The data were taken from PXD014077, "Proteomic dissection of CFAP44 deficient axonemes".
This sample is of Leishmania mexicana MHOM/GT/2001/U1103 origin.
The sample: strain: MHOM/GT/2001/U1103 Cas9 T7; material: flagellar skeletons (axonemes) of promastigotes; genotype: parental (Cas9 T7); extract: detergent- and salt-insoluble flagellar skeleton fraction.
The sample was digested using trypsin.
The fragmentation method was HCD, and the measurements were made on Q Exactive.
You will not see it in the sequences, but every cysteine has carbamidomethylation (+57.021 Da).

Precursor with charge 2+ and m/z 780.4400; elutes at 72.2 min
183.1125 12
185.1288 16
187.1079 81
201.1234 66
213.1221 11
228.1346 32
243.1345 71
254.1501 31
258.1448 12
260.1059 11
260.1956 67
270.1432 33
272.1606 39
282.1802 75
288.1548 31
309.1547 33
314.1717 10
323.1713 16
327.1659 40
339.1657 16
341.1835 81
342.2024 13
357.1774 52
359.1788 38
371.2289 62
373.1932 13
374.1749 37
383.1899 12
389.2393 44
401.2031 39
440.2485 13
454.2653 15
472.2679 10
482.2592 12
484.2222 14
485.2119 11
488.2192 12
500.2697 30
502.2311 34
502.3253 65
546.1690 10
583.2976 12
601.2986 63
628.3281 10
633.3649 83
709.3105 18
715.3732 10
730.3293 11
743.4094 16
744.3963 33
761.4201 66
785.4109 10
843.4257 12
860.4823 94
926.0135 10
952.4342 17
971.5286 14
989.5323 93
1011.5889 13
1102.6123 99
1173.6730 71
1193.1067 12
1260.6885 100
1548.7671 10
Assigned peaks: 260.1956 y2, 389.2393 y3, 502.3253 y4, 633.3649 y5, 761.4201 y6, 860.4823 y7, 989.5323 y8, 1102.6123 y9, 1173.6730 y10, 1260.6885 y11, 187.1079 b2, 371.2289 y3-H2O, 743.4094 y6-H2O, 744.3963 y6-NH3, 971.5286 y8-H2O, 282.1802 b3-H2O, 440.2485 b5-H2O, 183.1125 SI-H2O internal, 185.1288 AL internal, 201.1234 SI internal, 228.1346 VQ internal, 243.1345 LE internal, 254.1501 ISA-H2O internal, 260.1059 QM internal, 270.1432 SIS-H2O internal, 272.1606 ISA internal, 288.1548 SIS internal, 314.1717 ALE internal, 339.1657 EVQ-H2O internal, 342.2024 LEV internal, 357.1774 EVQ internal, 373.1932 QML internal, 374.1749 MLE internal, 401.2031 SALE internal, 488.2192 EVQM internal, 502.2311 QMLE internal
Putative peptide: VSISALEVQMLELK, almost certain, 99%
Calculated mass: 1558.8640 Da; Backbone bonds with an ion: 11 of 13; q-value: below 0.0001; Source protein: Flagellar attachment zone protein 1 conserved domain-containing protein (LMXM_26_1960, E9AYH6); Residues: 326-339; Protein's organism: Leishmania mexicana; Observed mass: 1558.865 Da; Residues whose order the peaks leave open: V1-S2, L13-K14